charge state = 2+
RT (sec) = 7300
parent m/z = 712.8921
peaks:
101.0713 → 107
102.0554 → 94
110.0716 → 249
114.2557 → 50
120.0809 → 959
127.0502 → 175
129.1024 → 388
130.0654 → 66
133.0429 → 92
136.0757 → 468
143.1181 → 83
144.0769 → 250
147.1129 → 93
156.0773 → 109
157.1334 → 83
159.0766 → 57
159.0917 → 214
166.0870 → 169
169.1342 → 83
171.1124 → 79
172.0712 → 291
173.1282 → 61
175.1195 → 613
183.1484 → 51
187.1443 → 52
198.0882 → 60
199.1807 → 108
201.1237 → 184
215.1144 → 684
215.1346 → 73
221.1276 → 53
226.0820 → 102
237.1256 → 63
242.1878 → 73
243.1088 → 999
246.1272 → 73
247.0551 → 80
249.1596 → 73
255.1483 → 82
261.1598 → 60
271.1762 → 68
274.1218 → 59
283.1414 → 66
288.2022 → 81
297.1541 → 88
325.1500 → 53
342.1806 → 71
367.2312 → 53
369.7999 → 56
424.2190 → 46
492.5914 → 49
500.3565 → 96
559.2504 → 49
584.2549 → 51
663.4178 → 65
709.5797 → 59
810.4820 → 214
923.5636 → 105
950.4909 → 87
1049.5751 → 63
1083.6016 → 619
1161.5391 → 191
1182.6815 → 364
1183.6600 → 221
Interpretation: (cam)-NAVC(cam)IFYLVLR - 0.80
Observed mass: 1423.770 Da
Annotation:
  120.0809 imm F
  133.0429 imm C(cam)
  136.0757 imm Y
  143.1181 internal AV-CO
  144.0769 a1
  171.1124 internal AV
  172.0712 b1
  175.1195 y1
  215.1144 a2
  226.0820 b2-NH3
  243.1088 b2
  246.1272 internal C(cam)I-CO
  261.1598 internal IF
  271.1762 y2-NH3
  274.1218 internal C(cam)I
  288.2022 y2
  325.1500 b3-NH3
  342.1806 b3
  500.3565 y4
  584.2549 internal C(cam)IFY
  663.4178 y5
  810.4820 y6
  923.5636 y7
  1083.6016 y8
  1182.6815 y9

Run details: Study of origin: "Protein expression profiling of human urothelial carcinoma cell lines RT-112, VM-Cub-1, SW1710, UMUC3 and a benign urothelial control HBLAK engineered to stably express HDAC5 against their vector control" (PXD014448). Source species: Homo sapiens. Sample details: strain: RT-112; material: cultured cells; genotype: HDAC5 overexpression (lentiviral); health: urothelial carcinoma; medium: DMEM GlutaMAX with 10% fetal calf serum. Protease: trypsin. For these measurements the instrument was Q Exactive and fragmentation was done by HCD.